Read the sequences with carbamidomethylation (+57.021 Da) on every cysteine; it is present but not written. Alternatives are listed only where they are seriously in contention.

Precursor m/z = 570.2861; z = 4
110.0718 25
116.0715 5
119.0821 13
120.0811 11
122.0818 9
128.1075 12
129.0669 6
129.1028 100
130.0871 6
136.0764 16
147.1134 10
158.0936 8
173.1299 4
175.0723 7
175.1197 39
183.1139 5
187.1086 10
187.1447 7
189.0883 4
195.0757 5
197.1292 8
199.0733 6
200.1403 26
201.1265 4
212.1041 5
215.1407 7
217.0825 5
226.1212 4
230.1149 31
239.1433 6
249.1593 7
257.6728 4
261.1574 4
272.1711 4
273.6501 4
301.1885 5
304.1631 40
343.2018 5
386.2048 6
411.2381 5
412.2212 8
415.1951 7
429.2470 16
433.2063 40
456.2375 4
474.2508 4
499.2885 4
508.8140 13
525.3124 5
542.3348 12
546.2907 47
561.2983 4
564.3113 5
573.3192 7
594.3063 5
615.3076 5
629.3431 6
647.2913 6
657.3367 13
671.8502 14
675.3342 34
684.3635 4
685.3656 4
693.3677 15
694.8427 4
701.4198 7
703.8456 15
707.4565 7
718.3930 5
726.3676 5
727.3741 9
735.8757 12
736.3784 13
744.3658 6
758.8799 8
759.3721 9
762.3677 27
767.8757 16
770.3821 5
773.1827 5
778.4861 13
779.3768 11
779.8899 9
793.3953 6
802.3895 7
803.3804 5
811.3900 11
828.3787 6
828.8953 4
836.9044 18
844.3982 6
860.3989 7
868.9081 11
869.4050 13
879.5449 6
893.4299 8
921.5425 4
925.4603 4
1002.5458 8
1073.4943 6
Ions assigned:
175.12 → y1
304.16 → y2
433.21 → y3
546.29 → y4
273.65 → y4++
675.33 → y5
762.37 → y6
703.85 → y11++
767.88 → y12++
811.39 → y13++
868.91 → y14++
200.14 → b2
301.19 → b3
429.25 → b4
542.33 → b5
693.37 → b12++
158.09 → y1-NH3
415.20 → y3-H2O
1073.49 → y9-CH4SO
671.85 → y11-CH4SO++
694.84 → y11-H2O++
735.88 → y12-CH4SO++
836.90 → y14-CH4SO++
860.40 → y14-NH3++
183.11 → b2-NH3
411.24 → b4-H2O
412.22 → b4-NH3
684.36 → b12-H2O++
793.40 → b14-H2O++
189.09 → internal-SE-CO
199.07 → internal-SE-H2O
212.10 → internal-TQ-H2O
217.08 → internal-SE
230.11 → internal-TQ
343.20 → internal-TQI
736.38 → y12-CH4SO++ isotope
869.41 → y14++ isotope
Sequence: AKTQIN(+0.98)SQLRPM(+15.99)MSELEER (65%); or AKTQIN(+0.98)SQLRPMM(+15.99)SELEER (25%); or AKTQIN(+0.98)SQLRP(+15.99)MMSELEER (5%)
The site of the modification is ambiguous.
Organism: Homo sapiens | Measured neutral mass: 2277.115 Da

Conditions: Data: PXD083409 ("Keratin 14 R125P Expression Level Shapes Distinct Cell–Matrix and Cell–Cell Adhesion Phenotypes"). The sample originates from Homo sapiens. Experimental condition: material: integrin adhesion complexes from keratinocytes; time: 72 h culture; extract: DTBP-crosslinked integrin adhesion complex isolation, in-gel trypsin digestion. Cleavage enzyme: trypsin. Note that the instrument was Q Exactive HF.